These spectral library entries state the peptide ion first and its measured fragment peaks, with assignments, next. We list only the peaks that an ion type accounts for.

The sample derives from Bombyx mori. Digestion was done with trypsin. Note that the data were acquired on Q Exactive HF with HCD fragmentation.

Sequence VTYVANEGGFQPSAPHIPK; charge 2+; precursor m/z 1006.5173
120.081 20 imm(F)
129.103 20 y1-H2O+
136.076 100 imm(Y)
147.113 13 y1+
173.129 10 a2+
183.114 13 b2-H2O+
201.124 16 b2+
226.156 10 y2-H2O+
235.120 34 PH internal
235.144 18 YV-CO internal
244.167 73 y2+
263.140 10 YV internal
265.119 10 TY internal
346.177 67 b3-H2O+
348.205 17 PHI internal
357.251 9 y3+
364.188 27 b3+
435.224 11 TYVA internal
435.261 12 a4+
463.257 12 b4+
490.242 11 PSAPH internal
591.364 44 y5+
603.327 29 PSAPHI internal
777.381 10 b7+
846.487 58 y8+
957.524 9 y9-NH3+
998.012 11 parent-NH3++
1178.639 9 y11+
1235.664 25 y12+
1364.702 8 y13+
1478.745 13 y14+
1549.781 14 y15+
Probability: 99%